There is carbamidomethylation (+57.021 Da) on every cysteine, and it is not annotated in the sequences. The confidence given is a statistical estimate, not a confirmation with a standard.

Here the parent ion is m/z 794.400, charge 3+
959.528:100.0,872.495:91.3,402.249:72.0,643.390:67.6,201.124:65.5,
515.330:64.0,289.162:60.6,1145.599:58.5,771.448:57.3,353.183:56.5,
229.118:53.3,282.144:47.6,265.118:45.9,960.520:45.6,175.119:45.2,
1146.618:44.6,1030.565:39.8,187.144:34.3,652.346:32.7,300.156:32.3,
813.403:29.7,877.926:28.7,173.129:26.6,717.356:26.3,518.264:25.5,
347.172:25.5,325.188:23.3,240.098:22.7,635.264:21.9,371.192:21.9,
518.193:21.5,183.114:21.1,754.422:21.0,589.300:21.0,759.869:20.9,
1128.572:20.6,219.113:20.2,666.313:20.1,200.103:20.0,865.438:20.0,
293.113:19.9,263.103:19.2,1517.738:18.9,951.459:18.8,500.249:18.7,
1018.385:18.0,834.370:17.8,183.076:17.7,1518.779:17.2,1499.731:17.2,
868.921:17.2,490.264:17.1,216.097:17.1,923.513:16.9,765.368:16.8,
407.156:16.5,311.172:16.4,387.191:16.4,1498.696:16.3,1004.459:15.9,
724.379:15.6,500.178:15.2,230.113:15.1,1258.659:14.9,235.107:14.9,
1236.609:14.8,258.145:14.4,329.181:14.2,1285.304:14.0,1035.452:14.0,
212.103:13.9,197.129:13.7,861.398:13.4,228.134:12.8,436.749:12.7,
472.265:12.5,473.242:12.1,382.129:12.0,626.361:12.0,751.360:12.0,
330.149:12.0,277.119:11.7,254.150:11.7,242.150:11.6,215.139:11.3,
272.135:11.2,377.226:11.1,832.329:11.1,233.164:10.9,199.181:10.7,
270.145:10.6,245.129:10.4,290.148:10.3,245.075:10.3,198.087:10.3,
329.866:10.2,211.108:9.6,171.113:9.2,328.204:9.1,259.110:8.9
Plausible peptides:
- EVAAFAQFGSDLDASTQQLLNR [99%]
Elemental formula: C103H161N29O36 | Theoretical neutral mass: 2380.1659 Da | Share of listed intensity explained: 55% | Bonds covered: 16 of 21 | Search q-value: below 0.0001 | Observed mass: 2380.178 Da
Peak annotations: 959.528 (y8) | 872.495 (y7) | 402.249 (y3) | 643.390 (y5) | 201.124 (a2) | 515.330 (y4) | 289.162 (y2) | 1145.599 (y10) | 771.448 (y6) | 353.183 (b4-H2O) | 229.118 (b2) | 282.144 (b3-H2O) | 175.119 (y1) | 1030.565 (y9) | 300.156 (b3) | 717.356 (b7) | 518.264 (b5) | 347.172 (int FAQ) | 371.192 (b4) | 754.422 (y6-NH3) | 589.300 (b6) | 1128.572 (y10-NH3) | 219.113 (int AF) | 200.103 (int AQ) | 500.249 (b5-H2O) | 1499.731 (y14-H2O) | 490.264 (a5) | 407.156 (int FGSD) | 387.191 (int LDAS) | 230.113 (int TQ) | 212.103 (int TQ-H2O) | 228.134 (int LN) | 436.749 (y7 2+) | 626.361 (y5-NH3) | 242.150 (int QL) | 272.135 (y2-NH3) | 290.148 (int AAF) | 211.108 (b2-H2O) | 171.113 (int VA)

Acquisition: For digestion, trypsin was used. Fragmentation: HCD.